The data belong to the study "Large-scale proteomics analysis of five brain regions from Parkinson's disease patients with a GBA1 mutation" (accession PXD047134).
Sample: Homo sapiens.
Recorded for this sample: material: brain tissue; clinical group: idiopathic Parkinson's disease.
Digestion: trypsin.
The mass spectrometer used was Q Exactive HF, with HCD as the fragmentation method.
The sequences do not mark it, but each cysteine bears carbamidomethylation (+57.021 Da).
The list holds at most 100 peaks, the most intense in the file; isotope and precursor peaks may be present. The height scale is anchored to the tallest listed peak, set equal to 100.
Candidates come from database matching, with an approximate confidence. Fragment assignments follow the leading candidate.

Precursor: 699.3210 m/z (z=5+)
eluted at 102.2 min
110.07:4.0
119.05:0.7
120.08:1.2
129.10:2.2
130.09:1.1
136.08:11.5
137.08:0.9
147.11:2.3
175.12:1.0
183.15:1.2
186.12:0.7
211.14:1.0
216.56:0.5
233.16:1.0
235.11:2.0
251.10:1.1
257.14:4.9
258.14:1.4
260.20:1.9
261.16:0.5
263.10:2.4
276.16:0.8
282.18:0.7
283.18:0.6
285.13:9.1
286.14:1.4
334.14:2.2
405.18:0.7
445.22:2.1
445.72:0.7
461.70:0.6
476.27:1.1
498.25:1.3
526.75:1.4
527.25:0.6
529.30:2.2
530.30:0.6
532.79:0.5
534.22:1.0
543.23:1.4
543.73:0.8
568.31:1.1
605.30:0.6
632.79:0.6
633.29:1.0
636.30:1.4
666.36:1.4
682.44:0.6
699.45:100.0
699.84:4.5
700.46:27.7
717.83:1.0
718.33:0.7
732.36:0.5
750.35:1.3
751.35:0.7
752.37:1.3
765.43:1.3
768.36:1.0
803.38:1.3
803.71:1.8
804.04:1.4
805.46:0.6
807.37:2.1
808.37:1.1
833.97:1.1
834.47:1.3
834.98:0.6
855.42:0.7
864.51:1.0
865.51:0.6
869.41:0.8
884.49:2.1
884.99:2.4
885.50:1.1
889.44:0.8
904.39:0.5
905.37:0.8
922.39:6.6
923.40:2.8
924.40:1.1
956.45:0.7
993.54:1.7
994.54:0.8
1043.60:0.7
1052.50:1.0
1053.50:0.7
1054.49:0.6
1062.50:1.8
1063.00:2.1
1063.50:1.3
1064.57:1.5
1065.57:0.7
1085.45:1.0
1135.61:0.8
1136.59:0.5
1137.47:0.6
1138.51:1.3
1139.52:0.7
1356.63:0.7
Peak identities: y_1 147.11, y_2 276.16, y_4 476.27, y_5 636.30, y_6 750.35, y_7 807.37, y_8 922.39, y_8++ 461.70, y_9 1085.45, y_9++ 543.23, b_2 285.13, b_7 752.37, b_8 889.44, b_8++ 445.22, b_9 1052.50, b_9++ 526.75, b_11++ 632.79, b_23+++ 803.38, y_1-H2O 129.10, y_1-NH3 130.09, y_2-H2O 258.14, y_8-H2O 904.39, y_8-NH3 905.37, y_9-H2O++ 534.22, b_13-H2O++ 717.83, a_2 257.14, int(PL-CO) 183.15, int(GK) 186.12, int(PL) 211.14, int(PLA) 282.18, int(GKP) 283.18, int(PLATD) 498.25, int(PEAGIH) 605.30, Imm-H 110.07, Imm-F 120.08, Imm-Y 136.08, Imm-Y isotope 137.08, b_2 isotope 286.14, b_8++ isotope 445.72, b_9++ isotope 527.25, y_9++ isotope 543.73, b_13-H2O++ isotope 718.33, y_6 isotope 751.35, b_23+++ isotope 803.71, b_23+++ 2nd isotope 804.04, y_7 isotope 808.37, y_8 isotope 923.40, y_8 2nd isotope 924.40, b_9 isotope 1053.50, b_9 2nd isotope 1054.49
Possible peptides:
1. HFPEAGIHYPDSTTGDGKPLATDYN[Deamidated]GNCSLEK (high)
Modifications: deamidation on N25
Calculated monoisotopic mass: 3491.5576 Da
Precursor error: +3.2 ppm
Backbone bonds with an ion: 13 of 31
Measured neutral mass: 3491.569 Da